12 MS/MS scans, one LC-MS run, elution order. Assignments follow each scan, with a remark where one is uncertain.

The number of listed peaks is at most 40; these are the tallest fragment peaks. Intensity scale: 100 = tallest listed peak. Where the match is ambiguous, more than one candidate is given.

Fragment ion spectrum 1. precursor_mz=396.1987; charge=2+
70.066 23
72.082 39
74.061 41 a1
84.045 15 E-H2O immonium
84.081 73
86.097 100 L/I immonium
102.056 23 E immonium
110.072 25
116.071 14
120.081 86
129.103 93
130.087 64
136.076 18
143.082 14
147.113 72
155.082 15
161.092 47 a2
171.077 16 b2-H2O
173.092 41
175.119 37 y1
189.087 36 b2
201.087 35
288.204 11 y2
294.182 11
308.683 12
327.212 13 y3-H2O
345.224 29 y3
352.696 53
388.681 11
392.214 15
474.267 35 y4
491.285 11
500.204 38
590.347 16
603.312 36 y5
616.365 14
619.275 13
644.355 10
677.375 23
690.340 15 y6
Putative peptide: TSEEGIR, probability 95%
Formula: C31H54N10O14
Precursor error: +0.9 ppm
Backbone bonds with an ion: 6 of 6
Protein match: Cation-transporting P-type ATPase N-terminal domain-containing protein (Esi_0054_0026, D7G3Y5)
Observed mass: 790.383 Da

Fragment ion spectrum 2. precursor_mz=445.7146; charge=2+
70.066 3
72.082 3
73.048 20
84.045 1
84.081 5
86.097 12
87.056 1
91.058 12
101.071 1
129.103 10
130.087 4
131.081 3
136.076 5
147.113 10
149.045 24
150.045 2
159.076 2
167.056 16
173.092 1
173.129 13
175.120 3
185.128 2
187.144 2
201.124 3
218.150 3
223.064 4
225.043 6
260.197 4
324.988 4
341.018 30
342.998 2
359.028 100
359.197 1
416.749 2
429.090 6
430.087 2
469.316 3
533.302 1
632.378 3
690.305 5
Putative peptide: unknown
Observed mass: 889.415 Da

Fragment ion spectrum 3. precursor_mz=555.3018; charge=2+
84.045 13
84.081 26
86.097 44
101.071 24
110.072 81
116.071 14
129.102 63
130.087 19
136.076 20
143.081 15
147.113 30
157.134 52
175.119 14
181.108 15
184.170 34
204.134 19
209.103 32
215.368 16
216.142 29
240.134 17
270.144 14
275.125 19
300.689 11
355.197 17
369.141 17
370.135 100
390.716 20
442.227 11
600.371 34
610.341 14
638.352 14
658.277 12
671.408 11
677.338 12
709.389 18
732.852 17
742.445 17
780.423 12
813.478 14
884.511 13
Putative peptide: unidentified
Observed mass: 1108.589 Da

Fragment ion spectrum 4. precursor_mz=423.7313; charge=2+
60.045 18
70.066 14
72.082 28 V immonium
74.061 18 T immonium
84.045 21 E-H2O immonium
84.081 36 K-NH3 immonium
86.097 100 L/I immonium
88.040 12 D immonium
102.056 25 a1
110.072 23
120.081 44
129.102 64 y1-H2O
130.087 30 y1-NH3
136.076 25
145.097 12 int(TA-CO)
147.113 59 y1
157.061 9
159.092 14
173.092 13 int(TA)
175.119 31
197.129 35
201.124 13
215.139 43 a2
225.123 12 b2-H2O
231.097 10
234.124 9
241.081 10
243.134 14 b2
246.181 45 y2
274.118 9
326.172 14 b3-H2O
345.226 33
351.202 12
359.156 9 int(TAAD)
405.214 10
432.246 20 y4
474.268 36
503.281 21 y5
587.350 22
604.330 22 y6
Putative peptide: ELTAADVK, probability 95%
Formula: C36H63N9O14
Precursor error: -1.7 ppm
Backbone bonds with an ion: 5 of 7
Protein match: glutamate dehydrogenase (NADP(+)) (GDH2, D7G3Q6)
Observed mass: 845.448 Da

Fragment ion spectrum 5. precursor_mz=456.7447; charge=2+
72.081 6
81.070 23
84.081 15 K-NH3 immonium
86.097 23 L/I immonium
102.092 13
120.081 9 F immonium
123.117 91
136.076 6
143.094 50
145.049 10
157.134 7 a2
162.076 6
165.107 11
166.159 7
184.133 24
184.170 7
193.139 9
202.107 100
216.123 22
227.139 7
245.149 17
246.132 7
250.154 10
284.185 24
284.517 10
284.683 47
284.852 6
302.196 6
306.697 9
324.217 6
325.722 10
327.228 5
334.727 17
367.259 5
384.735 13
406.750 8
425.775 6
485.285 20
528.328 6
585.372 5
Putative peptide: IAFAESFK, probability 50%
Observed mass: 911.475 Da

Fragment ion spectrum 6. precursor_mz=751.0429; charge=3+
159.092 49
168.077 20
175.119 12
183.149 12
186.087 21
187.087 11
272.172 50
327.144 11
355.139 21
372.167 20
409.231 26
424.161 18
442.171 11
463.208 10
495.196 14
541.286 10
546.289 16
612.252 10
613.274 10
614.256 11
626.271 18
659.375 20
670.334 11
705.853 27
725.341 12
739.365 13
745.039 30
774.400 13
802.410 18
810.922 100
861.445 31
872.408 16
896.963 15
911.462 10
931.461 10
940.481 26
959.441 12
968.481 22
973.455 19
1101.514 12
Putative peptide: no reliable match
Observed mass: 2250.107 Da

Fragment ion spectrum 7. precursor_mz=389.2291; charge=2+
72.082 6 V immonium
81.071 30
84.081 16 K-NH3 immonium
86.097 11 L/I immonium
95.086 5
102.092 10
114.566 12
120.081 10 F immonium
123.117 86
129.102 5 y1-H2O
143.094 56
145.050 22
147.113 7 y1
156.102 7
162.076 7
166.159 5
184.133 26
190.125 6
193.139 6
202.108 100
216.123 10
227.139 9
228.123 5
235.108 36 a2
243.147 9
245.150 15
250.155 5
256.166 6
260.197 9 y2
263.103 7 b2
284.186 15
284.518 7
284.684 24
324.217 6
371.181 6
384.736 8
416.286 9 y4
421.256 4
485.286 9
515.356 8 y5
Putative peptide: DFVVGLK, probability 35%
Observed mass: 776.444 Da

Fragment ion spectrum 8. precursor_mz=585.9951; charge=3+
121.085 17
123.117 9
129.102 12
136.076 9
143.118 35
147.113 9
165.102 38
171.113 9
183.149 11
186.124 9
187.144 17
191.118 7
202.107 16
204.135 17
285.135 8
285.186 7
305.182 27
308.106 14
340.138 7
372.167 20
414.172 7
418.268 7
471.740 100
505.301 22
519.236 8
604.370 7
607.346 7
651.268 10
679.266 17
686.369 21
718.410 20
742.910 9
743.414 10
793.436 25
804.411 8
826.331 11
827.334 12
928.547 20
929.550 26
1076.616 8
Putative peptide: unidentified
Observed mass: 1754.963 Da
Several fragments fit a peptide of similar m/z: FC[Carbamidomethyl]YAHFPINVSITGK/3 at m/z 585.30, with 147.11 = y1; 204.14 = y2; 305.18 = y3; 308.11 = b2; 418.27 = y4; 505.30 = y5; 604.37 = y6; 679.27 = b5; 718.41 = y7; 826.33 = b6; 928.55 = y9

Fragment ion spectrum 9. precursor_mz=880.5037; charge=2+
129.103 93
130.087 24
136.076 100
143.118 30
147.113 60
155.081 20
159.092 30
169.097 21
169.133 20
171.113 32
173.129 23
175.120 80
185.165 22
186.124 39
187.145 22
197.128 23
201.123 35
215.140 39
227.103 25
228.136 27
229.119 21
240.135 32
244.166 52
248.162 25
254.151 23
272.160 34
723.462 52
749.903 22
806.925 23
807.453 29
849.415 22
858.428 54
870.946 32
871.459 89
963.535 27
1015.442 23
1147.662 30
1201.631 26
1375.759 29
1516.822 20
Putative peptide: unassigned
Observed mass: 1758.993 Da

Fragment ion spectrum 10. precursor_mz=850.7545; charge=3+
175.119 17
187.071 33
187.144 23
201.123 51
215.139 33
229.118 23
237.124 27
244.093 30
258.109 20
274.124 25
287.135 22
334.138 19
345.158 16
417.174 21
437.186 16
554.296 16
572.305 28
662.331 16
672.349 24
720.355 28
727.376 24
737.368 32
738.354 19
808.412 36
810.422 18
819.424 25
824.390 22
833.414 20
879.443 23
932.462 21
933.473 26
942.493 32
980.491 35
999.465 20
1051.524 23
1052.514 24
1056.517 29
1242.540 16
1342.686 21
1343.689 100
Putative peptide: no reliable match
Observed mass: 2549.242 Da

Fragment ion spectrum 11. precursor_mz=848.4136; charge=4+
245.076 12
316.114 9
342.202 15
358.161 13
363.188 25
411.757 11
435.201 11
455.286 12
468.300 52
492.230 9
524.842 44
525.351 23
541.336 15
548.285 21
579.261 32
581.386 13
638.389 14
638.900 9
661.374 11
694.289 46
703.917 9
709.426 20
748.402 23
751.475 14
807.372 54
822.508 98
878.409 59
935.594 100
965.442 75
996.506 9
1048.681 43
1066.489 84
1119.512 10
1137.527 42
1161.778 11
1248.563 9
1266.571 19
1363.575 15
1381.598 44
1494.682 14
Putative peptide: none found
Observed mass: 3389.625 Da
Several fragments fit a peptide of similar m/z: AIIKDPAILLLDEATSALDSESEK/3 at m/z 848.12, with 363.19 = y3; 492.23 = y4; 541.34 = b5; 579.26 = y5; 638.39 = b6; 694.29 = y6; 709.43 = b7; 807.37 = y7; 822.51 = b8; 878.41 = y8; 935.59 = b9; 965.44 = y9; 1048.68 = b10; 1066.49 = y10; 1137.53 = y11; 1266.57 = y12; 1381.60 = y13; 1494.68 = y14

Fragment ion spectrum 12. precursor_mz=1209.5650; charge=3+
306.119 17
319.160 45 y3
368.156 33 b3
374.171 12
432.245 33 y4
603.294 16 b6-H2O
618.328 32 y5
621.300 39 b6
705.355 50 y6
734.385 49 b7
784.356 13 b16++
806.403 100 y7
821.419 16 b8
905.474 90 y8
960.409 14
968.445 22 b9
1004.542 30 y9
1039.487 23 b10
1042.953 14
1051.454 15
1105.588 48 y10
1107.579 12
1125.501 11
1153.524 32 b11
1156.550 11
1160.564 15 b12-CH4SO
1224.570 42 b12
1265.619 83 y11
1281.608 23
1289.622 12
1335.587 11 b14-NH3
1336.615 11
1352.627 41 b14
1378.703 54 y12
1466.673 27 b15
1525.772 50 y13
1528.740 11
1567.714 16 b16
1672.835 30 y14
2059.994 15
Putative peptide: HTEPGVLSM[Oxidation]ANAGANTNGSQFFLC[Carbamidomethyl]TVVTSWLDGK isolated at M+1, probability 90%
Formula: C157H241N43O52S2
Backbone bonds with an ion: 23 of 33
Observed mass: 3625.673 Da (M+1 peak)

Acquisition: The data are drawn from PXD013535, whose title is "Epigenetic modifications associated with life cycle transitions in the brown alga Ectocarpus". The sample was taken from Ectocarpus siliculosus. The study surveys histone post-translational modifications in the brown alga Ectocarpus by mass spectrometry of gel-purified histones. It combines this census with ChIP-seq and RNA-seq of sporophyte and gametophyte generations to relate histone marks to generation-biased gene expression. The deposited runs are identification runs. Proteolysis was carried out with trypsin. Fragment spectra were generated by HCD and measured on Q Exactive HF-X.